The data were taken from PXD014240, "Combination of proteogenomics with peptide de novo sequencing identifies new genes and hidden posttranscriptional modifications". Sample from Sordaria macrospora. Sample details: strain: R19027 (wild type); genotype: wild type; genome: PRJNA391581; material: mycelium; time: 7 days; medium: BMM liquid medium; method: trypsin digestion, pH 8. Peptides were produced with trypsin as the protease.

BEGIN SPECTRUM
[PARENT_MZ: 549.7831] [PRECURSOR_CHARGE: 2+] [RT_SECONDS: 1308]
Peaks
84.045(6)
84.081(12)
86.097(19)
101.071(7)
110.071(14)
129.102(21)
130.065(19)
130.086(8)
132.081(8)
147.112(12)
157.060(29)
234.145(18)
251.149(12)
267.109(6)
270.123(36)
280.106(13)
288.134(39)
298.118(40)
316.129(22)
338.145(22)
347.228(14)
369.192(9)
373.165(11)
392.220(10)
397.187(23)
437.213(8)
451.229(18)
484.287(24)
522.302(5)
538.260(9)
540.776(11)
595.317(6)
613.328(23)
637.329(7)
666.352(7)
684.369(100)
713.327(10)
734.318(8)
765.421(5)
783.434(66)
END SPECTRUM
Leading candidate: EWVAEHLSK (very high)
Elemental formula: C50H75N13O15; Intensity explained: 78%; Protein match: Uncharacterized protein (SMACR_01296, A0A8S8ZXU3); Protein's organism: Sordaria macrospora; Neutral mass: 1097.552 Da; Order not shown by the fragments: E1-W2
Peaks accounted for: 84.045 = Imm-E-H2O, 84.081 = Imm-K-NH3, 86.097 = Imm-L/I, 110.071 = Imm-H, 129.102 = y1-H2O, 130.086 = y1-NH3, 147.112 = y1, 234.145 = y2, 251.149 = int(HL), 267.109 = int(EH), 288.134 = a2, 298.118 = b2-H2O, 316.129 = b2, 338.145 = int(AEH), 347.228 = y3, 392.220 = y7++, 397.187 = b3-H2O, 437.213 = int(VAEH), 451.229 = int(AEHL), 484.287 = y4, 540.776 = p-H2O++, 595.317 = y5-H2O, 613.328 = y5, 666.352 = y6-H2O, 684.369 = y6, 734.318 = b6-H2O, 765.421 = y7-H2O, 783.434 = y7